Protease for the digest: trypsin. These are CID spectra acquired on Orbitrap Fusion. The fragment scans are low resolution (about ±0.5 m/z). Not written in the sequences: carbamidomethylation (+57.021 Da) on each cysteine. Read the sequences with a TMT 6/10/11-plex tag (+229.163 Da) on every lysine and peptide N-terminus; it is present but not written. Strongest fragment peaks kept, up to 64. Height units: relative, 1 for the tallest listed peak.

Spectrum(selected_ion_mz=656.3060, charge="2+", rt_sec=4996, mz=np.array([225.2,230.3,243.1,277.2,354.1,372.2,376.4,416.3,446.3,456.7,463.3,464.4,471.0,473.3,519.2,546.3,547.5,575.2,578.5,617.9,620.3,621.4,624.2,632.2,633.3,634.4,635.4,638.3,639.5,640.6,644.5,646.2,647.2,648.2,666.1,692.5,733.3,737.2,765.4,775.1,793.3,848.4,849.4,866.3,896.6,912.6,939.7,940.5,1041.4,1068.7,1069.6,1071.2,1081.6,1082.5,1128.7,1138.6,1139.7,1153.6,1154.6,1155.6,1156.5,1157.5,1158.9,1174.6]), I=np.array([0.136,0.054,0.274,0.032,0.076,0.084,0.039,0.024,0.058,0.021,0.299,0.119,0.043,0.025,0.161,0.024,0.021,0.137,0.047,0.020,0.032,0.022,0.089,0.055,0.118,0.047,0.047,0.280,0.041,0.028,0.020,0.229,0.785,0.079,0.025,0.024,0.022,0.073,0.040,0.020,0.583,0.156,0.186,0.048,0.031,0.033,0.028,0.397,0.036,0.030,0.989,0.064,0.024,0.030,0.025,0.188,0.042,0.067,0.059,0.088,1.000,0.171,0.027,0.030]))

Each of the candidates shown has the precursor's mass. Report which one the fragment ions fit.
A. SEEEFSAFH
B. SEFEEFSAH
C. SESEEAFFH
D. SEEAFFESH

The answer is D, SEEAFFESH. b and y ions matched in the spectrum: 5 for A, 3 for B, 3 for C and 13 for D.

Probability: 99%
Ions assigned: 225.2 (y2-H2O) | 243.1 (y2) | 354.1 (y3-H2O) | 372.2 (y3) | 446.3 (b2) | 519.2 (y4) | 575.2 (b3) | 646.2 (b4) | 647.2 (precursor-H2O²⁺) | 666.1 (y5) | 737.2 (y6) | 765.4 (a5) | 793.3 (b5) | 848.4 (y7-H2O) | 866.3 (y7) | 940.5 (b6) | 1069.6 (b7) | 1138.6 (b8-H2O) | 1139.7 (b8-H2O isotope) | 1156.5 (b8) | 1157.5 (b8 isotope)